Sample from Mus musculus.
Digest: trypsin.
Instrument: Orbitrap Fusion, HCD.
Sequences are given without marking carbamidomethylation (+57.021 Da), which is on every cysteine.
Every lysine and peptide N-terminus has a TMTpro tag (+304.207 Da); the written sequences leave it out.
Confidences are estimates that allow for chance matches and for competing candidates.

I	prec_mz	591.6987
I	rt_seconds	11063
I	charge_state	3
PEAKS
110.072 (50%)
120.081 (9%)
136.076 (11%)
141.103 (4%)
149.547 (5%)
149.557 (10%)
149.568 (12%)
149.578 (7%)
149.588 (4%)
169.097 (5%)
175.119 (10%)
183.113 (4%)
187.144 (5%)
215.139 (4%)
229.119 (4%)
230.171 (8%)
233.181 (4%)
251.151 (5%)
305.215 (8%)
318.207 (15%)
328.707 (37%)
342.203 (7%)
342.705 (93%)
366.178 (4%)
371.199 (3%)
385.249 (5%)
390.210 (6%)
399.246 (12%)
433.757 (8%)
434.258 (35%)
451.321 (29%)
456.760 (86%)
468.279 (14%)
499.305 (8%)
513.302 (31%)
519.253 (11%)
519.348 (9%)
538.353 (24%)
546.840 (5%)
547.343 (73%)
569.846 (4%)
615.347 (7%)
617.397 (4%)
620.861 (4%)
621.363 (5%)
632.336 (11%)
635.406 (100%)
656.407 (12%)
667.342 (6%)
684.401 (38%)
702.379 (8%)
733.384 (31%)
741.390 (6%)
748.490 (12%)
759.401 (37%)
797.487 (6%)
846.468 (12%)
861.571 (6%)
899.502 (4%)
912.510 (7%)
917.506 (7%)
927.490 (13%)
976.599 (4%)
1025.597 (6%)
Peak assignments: 451.321 -> y1+ +K | 538.353 -> y2+ +S | 635.406 -> y3+ +P | 318.207 -> y3++ | 748.490 -> y4+ +I | 861.571 -> y5+ +L | 976.599 -> y6+ +N[Deamidated] | 434.258 -> b1+ +E | 547.343 -> b2+ +L | 684.401 -> b3+ +H | 342.705 -> b3++ | 797.487 -> b4+ +I | 399.246 -> b4++ | 912.510 -> b5+ +N[Deamidated] | 456.760 -> b5++ | 1025.597 -> b6+ +L | 513.302 -> b6++ | 569.846 -> b7++ +I | 617.397 -> y3-H2O+ | 519.348 -> a2+ | 656.407 -> a3+ | 229.119 -> internal-IN[Deamidated] | 251.151 -> internal-LH | 342.203 -> internal-IN[Deamidated]L | 366.178 -> internal-HIN[Deamidated] | 110.072 -> immonium H | 305.215 -> intact tag
Peptide: ELHIN[Deamidated]LIPSK [0.99]
Mods: deamidation on N5
Calculated monoisotopic mass: 1772.0693 Da
Mass error: +2.8 ppm
Bond coverage: 9 of 9
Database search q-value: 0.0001
Taxon: Mus musculus
Neutral mass: 1772.074 Da
Stretches of unproven order: none